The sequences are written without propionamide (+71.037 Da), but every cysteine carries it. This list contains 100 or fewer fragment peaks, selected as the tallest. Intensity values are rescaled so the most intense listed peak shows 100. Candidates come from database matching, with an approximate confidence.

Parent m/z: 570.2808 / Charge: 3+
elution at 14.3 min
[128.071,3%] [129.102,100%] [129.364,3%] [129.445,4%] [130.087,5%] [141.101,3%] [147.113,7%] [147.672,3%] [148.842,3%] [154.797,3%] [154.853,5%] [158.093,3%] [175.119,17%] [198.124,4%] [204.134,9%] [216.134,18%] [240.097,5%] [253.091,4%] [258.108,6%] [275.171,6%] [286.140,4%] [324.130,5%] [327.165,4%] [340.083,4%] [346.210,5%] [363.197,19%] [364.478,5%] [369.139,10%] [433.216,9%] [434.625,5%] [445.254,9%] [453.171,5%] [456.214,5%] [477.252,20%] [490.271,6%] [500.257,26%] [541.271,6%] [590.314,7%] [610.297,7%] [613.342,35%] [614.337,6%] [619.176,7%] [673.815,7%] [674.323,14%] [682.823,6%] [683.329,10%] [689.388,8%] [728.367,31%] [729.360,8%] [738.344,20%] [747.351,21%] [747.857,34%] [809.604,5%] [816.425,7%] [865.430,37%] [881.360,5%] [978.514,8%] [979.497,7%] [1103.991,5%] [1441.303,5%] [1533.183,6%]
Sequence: SKEEQELHDIHSTR
Estimated probability: 0.99
Elemental formula: C70H113N23O27; Mass error: +1.7 ppm; Explained intensity: 51%; Bond coverage: 10 of 13; Species: Homo sapiens; Observed mass: 1707.821 Da; Stretches of unproven order: E4-E6, S12-T13
Fragment annotation:
158.09	y1-NH3
175.12	y1
198.12	b2-H2O
216.13	b2
240.10	internal EQ-H2O
253.09	internal HD
258.11	internal EQ
327.17	b3-H2O
363.20	y3
433.22	y7^2+
456.21	b4-H2O
500.26	y4
541.27	y13^3+
613.34	y5
673.82	b11^2+
674.32	y11-NH3^2+
682.82	y11^2+
728.37	y6
738.34	y12-H2O^2+
747.35	y12^2+
747.86	y12^2+ M+1
865.43	y7
978.51	y8

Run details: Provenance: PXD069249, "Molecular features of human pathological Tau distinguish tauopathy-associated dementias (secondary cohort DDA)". The sample derives from Homo sapiens. Sample details: material: brain tissue, Brodmann area 39; extract: sarkosyl-insoluble fraction; clinical group: progressive supranuclear palsy. Protein digestion was performed with trypsin. Mass spectrometer: Q Exactive HF. Fragmentation method: HCD.